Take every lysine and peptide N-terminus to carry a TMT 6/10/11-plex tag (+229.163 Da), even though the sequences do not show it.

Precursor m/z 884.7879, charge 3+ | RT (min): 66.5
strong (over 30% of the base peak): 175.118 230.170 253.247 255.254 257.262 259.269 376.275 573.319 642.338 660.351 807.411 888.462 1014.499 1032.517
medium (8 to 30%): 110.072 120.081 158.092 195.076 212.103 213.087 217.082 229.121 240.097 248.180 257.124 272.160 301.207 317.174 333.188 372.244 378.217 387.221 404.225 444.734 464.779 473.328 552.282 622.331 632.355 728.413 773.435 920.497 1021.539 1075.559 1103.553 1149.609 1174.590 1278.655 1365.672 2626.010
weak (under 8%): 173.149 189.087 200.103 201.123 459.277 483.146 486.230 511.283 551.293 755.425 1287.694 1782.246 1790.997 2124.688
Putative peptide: AASNSIDSGAALSEQTLGQAFASAR 99%
Elemental formula: C108[13C]4H183N32[15N]O41
Mass error: +2.4 ppm
Explained intensity: 57%
Bonds covered: 21 of 24
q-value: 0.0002
Protein: Coatomer subunit zeta (KIW84_014668, A0A9D5BNV5)
Position in protein: 159-183
Order not fixed by the main ion series: S8-G9, G18-Q19, S23-A24
Fragment assignments: y1+ 175.118, y3+ 333.188, y4+ 404.225, y5+ 551.293, y6+ 622.331, y8+ 807.411, y9+ 920.497, y10+ 1021.539, y11+ 1149.609, y12+ 1278.655, y13+ 1365.672, b1+ 301.207, b2+ 372.244, b3+ 459.277, b4+ 573.319, b5+ 660.351, b6+ 773.435, b7+ 888.462, b9+ 1032.517, b10+ 1103.553, b11+ 1174.590, y1-NH3+ 158.092, b5-H2O+ 642.338, b6-H2O+ 755.425, b9-H2O+ 1014.499, a5+ 632.355, a10+ 1075.559, internal-SE-CO 189.087, internal-QA 200.103, internal-SI 201.123, internal-SE 217.082, internal-GQA 257.124, internal-ALS 272.160, imm F 120.081, cleaved tag 230.170

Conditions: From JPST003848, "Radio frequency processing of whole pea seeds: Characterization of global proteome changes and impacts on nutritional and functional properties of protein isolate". The biological material was derived from Lathyrus oleraceus subsp. oleraceus. Sample details: material: seed protein isolate. Digestion enzyme: trypsin. Instrument = Q Exactive.